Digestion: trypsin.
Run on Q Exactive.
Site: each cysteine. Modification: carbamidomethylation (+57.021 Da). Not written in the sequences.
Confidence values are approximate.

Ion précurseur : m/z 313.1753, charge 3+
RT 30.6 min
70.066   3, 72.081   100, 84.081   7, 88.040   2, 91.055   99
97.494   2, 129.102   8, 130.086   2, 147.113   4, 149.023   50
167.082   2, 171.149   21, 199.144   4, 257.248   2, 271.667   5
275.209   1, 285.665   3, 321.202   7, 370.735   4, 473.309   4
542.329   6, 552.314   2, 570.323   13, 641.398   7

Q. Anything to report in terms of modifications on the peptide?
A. Yes, namely phosphorylation on S4.

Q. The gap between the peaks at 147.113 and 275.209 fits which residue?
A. The interval measures 128.096 and matches lysine (K), residue mass 128.095.

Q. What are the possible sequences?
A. VVVS[Phospho]PTKK
Certainty: confident, 99%

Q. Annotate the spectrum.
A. 72.081 -> Imm-V, 171.149 -> a2, 129.102 -> y1-18, 641.398 -> y6-98, 84.081 -> Imm-K-17, 321.202 -> y6-98^2, 542.329 -> y5-98, 271.667 -> y5-98^2, 147.113 -> y1, 370.735 -> y7-98^2, 473.309 -> y4, 199.144 -> b2, 70.066 -> Imm-P, 130.086 -> y1-17, 275.209 -> y2

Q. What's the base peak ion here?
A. m/z 72.081 is assigned as Imm-V, that is, the immonium ion of valine.

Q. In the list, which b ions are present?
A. b2.

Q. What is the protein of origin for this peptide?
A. Nucleolin (NCL, H9H3Z4, Macaca mulatta), residues 64 to 71 (not unique: other genes encoding it, 1).